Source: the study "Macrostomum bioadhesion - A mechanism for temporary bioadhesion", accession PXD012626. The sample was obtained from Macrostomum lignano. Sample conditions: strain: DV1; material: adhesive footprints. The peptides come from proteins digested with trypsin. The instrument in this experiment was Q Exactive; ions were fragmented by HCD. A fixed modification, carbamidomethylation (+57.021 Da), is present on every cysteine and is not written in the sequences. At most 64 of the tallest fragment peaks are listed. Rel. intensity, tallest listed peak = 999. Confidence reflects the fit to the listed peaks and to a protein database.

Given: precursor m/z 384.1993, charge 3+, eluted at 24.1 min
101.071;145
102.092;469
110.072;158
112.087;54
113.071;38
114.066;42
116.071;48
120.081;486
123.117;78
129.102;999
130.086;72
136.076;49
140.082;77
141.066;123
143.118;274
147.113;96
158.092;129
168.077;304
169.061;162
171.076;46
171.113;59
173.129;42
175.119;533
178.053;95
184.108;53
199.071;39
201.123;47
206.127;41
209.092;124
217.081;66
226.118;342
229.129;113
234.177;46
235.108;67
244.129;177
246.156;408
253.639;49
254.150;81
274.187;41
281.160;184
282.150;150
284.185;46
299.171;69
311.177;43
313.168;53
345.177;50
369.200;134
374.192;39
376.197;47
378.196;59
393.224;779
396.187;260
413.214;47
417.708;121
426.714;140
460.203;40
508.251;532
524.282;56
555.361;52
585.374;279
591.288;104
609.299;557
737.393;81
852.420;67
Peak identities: 175.119 y1 +R, 246.156 y2 +A, 393.224 y3 +F, 508.251 y4 +D, 609.299 y5 +T, 737.393 y6 +K, 369.200 y6²⁺, 852.420 y7 +D, 426.714 y7²⁺, 299.171 b3 +QGL, 229.129 y2-NH3, 376.197 y3-NH3, 591.288 y5-H2O, 417.708 y7-H2O²⁺, 168.077 b2-H2O, 169.061 b2-NH3, 281.160 b3-H2O, 396.187 b4-H2O, 524.282 b5-H2O, 313.168 b6-H2O²⁺, 101.071 a1, 158.092 a2, 378.196 precursor-H2O³⁺, 143.118 int(GL-CO), 171.113 int(GL), 199.071 int(TD-H2O), 217.081 int(TD), 244.129 int(DK), 345.177 int(DKT), 460.203 int(DKTD), 112.087 imm. R-NH3, 120.081 imm. F
Best match: QGLDKTDFAR [99%]
Molecular formula: C49H79N15O17
Theoretical neutral mass: 1149.5778 Da
Mass error: -1.5 ppm
Intensity explained: 61%
Bonds covered: 7 of 9
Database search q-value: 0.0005
Neutral mass: 1149.576 Da
Residues the ladder does not order: Q1-L3